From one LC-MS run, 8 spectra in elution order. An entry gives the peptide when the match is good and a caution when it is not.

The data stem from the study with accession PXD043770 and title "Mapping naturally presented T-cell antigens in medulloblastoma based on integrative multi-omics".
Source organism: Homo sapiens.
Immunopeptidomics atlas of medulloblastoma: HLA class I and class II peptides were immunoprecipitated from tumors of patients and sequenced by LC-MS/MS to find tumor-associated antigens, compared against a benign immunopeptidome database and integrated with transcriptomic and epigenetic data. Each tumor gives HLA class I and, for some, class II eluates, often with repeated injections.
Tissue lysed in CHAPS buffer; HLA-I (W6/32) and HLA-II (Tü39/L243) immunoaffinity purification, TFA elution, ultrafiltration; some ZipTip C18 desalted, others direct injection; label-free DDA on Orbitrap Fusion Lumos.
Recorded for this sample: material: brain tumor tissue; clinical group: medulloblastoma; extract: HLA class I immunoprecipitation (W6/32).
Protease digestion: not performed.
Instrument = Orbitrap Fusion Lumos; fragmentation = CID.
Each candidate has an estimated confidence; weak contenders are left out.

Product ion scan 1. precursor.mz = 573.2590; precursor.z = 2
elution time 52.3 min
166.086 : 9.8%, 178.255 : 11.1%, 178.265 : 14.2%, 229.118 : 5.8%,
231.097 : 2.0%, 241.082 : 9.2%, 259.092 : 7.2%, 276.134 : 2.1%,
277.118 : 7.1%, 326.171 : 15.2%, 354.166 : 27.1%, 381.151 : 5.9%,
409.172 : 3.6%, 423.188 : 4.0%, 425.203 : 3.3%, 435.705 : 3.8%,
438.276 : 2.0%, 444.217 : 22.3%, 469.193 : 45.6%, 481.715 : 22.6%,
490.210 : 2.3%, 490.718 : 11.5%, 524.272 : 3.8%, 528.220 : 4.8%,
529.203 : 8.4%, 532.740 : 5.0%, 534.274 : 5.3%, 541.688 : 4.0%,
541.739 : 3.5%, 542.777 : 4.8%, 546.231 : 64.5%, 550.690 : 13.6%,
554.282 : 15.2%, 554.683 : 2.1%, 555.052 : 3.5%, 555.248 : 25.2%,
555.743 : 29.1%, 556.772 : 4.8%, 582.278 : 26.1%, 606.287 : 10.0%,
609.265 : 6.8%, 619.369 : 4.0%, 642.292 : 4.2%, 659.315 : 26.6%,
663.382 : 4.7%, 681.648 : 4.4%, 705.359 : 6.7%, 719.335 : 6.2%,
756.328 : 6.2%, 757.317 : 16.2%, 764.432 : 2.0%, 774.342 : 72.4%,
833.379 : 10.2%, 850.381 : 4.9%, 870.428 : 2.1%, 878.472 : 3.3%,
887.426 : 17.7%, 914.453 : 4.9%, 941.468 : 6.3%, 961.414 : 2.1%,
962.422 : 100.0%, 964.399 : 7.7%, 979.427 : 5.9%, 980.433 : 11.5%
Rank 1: EEIDIHNEF
ID confidence: near certain, 99%
Close rivals: none in contention
Order not shown by the fragments: N7-E8
Fragment matches: {"b8-H2O": 962.422, "y6": 774.342, "y4": 546.231, "b4-H2O": 469.193, "b3-H2O": 354.166, "y5": 659.315, "b5-H2O": 582.278, "b8-H2O 2+": 481.715, "y7 2+": 444.217, "y7": 887.426, "y6-NH3": 757.317, "b8 2+": 490.718, "b8": 980.433, "b7-H2O": 833.379, "y1": 166.086, "b2-H2O": 241.082, "y4-NH3": 529.203, "b2": 259.092, "y2-H2O": 277.118, "y6-H2O": 756.328, "b6-H2O": 719.335, "internal-HNE": 381.151, "internal-ID": 229.118, "y4-H2O": 528.220, "y5-NH3": 642.292, "y7-NH3 2+": 435.705, "y3": 409.172, "a2": 231.097}

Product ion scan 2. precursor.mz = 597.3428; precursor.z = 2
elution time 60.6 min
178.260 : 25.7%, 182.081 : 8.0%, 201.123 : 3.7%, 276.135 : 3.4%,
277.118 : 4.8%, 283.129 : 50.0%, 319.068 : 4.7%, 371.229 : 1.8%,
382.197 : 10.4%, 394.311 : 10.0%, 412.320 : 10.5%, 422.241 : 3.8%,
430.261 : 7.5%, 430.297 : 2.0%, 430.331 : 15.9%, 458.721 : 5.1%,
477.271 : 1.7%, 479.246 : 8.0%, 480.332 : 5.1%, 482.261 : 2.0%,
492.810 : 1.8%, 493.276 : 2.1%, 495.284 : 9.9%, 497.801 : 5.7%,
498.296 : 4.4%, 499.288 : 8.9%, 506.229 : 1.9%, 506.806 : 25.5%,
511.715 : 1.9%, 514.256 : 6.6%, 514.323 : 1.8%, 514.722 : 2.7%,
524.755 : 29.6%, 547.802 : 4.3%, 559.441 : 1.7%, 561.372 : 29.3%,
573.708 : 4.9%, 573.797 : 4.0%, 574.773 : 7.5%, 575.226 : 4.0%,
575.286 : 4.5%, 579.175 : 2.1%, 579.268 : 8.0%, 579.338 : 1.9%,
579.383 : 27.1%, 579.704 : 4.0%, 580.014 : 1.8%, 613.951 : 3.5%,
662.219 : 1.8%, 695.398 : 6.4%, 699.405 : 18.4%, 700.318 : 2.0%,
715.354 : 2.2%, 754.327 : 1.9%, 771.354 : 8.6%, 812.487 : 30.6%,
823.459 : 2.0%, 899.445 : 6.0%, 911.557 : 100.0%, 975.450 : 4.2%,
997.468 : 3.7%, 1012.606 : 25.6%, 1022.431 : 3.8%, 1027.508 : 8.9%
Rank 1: KELQSLLVTY
ID confidence: near certain, 99%
Close rivals: none in contention
Order not shown by the fragments: K1-L3, S5-L6
Fragment matches: {"b8": 911.557, "y2": 283.129, "b7": 812.487, "b9": 1012.606, "b9 2+": 506.806, "b6": 699.405, "y3": 382.197, "y4": 495.284, "b4": 499.288, "y1": 182.081, "y6": 695.398, "b9-H2O 2+": 497.801, "b9-NH3 2+": 498.296, "internal-SL": 201.123, "y7": 823.459, "b4-NH3": 482.261, "b3": 371.229, "y4-H2O": 477.271}
Further peaks fit a co-eluting peptide: DEIENVAKQF (2+), giving y3 422.241, y4 493.276, b6 700.318, b7 771.354, b8 899.445, b9 1027.508

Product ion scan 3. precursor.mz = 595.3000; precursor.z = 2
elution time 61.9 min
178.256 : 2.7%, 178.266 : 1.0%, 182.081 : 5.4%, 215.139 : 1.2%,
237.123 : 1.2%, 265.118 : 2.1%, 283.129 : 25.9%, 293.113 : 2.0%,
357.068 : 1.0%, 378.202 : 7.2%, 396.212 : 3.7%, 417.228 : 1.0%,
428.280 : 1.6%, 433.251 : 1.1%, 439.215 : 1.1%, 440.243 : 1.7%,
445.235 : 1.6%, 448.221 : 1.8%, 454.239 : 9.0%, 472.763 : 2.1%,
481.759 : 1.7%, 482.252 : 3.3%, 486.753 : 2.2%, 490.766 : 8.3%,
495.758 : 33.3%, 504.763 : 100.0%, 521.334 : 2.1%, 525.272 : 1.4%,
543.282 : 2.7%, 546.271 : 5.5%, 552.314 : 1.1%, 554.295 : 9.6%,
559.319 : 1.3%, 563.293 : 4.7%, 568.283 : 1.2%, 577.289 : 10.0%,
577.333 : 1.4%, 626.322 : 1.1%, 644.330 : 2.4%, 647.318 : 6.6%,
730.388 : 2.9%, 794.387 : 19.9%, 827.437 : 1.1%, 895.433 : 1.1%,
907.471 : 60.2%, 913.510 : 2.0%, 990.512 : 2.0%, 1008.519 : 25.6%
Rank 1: RM(+15.99)LETFLTY
ID confidence: near certain, 99%
Close rivals: none in contention
Order not shown by the fragments: R1-L3
Fragment matches: {"b8 2+": 504.763, "b7": 907.471, "b8-H2O 2+": 495.758, "y2": 283.129, "b8": 1008.519, "b6": 794.387, "b7 2+": 454.239, "y3-H2O": 378.202, "b5": 647.318, "b4": 546.271, "y1": 182.081, "y3": 396.212, "b6-CH4SO": 730.388, "y4": 543.282, "y5": 644.330, "y2-H2O": 265.118, "b8-H2O": 990.512, "b7-H2O 2+": 445.235, "y4-H2O": 525.272, "internal-LT": 215.139, "y5-H2O": 626.322, "b3": 417.228}

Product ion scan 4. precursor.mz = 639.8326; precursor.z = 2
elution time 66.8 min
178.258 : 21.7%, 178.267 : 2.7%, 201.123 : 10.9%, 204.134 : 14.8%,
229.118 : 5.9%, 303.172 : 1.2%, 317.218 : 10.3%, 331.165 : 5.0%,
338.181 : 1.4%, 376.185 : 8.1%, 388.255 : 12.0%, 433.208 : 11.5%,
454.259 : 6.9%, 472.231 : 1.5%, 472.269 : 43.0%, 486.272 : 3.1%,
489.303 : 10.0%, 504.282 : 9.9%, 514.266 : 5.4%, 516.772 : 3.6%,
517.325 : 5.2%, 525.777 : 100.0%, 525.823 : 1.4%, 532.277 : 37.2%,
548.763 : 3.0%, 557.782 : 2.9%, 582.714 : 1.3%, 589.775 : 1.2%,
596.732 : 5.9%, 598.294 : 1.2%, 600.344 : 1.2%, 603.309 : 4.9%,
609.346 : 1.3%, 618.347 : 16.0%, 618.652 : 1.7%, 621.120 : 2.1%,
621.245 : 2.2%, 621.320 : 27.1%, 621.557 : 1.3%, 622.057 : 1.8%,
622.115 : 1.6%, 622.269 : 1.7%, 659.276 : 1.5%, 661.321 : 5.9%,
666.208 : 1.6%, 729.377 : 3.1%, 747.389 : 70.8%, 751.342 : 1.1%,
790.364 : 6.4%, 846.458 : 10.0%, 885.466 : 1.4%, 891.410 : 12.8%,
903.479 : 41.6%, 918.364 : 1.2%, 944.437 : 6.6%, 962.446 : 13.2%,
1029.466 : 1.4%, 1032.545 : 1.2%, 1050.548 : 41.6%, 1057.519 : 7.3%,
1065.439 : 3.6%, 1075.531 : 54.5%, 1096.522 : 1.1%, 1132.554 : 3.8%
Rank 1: DIFGVEETAIGK
ID confidence: near certain, 99%
Close rivals: none in contention
Order not shown by the fragments: D1-I2
Fragment matches: {"y10 2+": 525.777, "y7": 747.389, "b10": 1075.531, "y9": 903.479, "y10": 1050.548, "b5": 532.277, "y6": 618.347, "y2": 204.134, "b9": 962.446, "b8": 891.410, "y4": 388.255, "b4": 433.208, "a2": 201.123, "y3": 317.218, "y8": 846.458, "y5": 489.303, "a5": 504.282, "b3": 376.185, "b10-H2O": 1057.519, "b9-H2O": 944.437, "b7": 790.364, "b6": 661.321, "b2": 229.118, "b5-H2O": 514.266, "b11": 1132.554, "y10-H2O 2+": 516.772, "y7-H2O": 729.377, "y9-H2O": 885.466, "y10-H2O": 1032.545}

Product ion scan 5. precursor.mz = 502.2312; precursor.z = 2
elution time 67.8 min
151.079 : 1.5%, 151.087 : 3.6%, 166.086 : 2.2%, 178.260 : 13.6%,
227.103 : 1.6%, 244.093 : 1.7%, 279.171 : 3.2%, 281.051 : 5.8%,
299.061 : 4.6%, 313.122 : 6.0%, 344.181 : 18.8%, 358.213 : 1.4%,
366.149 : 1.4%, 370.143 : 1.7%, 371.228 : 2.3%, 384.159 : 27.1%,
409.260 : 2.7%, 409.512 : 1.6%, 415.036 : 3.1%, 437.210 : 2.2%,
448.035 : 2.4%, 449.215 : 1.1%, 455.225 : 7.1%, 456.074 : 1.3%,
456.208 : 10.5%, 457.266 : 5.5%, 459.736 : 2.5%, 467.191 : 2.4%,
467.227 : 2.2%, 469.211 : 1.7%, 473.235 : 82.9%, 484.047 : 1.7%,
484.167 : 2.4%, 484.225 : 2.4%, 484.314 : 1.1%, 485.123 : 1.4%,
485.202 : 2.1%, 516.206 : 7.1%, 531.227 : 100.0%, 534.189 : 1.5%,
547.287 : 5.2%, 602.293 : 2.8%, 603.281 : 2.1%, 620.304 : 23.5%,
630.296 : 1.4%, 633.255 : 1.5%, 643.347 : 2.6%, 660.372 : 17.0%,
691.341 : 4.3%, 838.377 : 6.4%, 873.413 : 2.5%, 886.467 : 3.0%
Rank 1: ATSNVFAM(+15.99)F
ID confidence: near certain, 99%
Close rivals: none in contention
Order not shown by the fragments: A1-N4
Fragment matches: {"y4": 531.227, "b5": 473.235, "y3": 384.159, "b6": 620.304, "b5-NH3": 456.208, "b5-H2O": 455.225, "b8": 838.377, "y2": 313.122, "b7": 691.341, "b6-H2O": 602.293, "y4-CH4SO": 467.227, "y1": 166.086, "b6-NH3": 603.281, "y3-H2O": 366.149, "y5": 630.296}

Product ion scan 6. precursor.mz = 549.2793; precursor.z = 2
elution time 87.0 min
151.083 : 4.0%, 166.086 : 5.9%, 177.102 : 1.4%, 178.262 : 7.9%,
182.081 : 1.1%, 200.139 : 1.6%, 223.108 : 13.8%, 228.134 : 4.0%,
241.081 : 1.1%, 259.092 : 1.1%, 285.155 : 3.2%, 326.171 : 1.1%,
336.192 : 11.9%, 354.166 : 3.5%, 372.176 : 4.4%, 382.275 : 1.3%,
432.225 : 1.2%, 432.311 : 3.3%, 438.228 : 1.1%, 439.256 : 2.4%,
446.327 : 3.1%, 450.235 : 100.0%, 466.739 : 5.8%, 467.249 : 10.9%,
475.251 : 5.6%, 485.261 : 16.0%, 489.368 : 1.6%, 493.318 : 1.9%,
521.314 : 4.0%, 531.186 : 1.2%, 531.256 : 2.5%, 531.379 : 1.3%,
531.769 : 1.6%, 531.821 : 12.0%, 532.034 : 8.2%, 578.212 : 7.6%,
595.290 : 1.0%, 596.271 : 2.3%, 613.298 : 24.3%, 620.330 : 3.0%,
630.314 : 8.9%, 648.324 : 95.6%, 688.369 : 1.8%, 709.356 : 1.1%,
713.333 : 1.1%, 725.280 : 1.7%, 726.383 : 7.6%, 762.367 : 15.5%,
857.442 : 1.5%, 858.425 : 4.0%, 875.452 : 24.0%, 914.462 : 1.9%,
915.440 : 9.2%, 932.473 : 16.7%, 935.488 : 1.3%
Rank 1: EEILYNLGF
ID confidence: near certain, 99%
Close rivals: none in contention
Order not shown by the fragments: none
Fragment matches: {"y4": 450.235, "b5": 648.324, "y5": 613.298, "b7": 875.452, "b8": 932.473, "b4": 485.261, "b6": 762.367, "y2": 223.108, "y3": 336.192, "b4-H2O": 467.249, "b8-NH3": 915.440, "b5-H2O": 630.314, "y6": 726.383, "y1": 166.086, "b3": 372.176, "b7-NH3": 858.425, "internal-NL": 228.134, "b3-H2O": 354.166, "internal-NLG": 285.155, "a5": 620.330, "y5-NH3": 596.271, "b8-H2O": 914.462, "internal-NL-CO": 200.139, "b7-H2O": 857.442, "y4-H2O": 432.225, "y6-NH3": 709.356, "b2-H2O": 241.081, "b2": 259.092}

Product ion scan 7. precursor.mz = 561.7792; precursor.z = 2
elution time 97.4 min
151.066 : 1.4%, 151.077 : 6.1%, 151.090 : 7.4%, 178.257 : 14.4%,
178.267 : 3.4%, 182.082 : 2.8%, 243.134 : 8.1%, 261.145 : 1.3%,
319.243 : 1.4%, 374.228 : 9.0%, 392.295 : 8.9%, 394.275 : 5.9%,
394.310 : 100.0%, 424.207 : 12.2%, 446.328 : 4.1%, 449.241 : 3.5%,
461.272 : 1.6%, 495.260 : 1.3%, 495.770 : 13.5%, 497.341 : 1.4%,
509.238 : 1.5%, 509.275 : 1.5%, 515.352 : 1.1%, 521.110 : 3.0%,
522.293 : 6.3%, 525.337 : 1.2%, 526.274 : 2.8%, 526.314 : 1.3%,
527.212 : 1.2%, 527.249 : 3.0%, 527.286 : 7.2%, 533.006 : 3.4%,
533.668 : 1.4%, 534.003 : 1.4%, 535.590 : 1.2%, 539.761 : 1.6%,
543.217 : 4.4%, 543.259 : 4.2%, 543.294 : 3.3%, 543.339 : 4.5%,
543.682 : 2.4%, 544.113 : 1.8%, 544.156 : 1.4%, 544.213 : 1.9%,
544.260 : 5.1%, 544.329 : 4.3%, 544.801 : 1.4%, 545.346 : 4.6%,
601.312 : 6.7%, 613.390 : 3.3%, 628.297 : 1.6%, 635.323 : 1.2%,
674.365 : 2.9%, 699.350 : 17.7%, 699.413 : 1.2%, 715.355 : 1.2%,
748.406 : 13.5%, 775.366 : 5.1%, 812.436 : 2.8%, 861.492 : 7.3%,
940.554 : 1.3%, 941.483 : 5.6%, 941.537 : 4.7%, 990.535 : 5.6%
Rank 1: ALYFGFLEY
ID confidence: very likely, 90%
Close rivals: none in contention
Order not shown by the fragments: A1-Y3, G5-F6
Fragment matches: {"b6": 699.350, "y3": 424.207, "b8": 941.483, "y6": 775.366, "b7": 812.436, "y1": 182.082, "y5": 628.297, "b4": 495.260}

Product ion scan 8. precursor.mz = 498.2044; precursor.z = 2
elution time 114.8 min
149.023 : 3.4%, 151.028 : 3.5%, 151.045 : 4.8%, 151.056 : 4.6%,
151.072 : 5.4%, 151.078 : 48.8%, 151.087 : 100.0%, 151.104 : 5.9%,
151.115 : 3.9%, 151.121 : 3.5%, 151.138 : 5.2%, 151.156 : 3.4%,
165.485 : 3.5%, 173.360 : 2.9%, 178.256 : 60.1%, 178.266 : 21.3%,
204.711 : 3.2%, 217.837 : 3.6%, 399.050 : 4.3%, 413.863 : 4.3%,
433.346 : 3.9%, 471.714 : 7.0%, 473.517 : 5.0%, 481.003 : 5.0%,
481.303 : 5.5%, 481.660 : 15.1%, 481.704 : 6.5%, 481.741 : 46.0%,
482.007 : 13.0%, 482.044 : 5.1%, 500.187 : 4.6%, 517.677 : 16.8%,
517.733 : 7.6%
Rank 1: no peptide assigned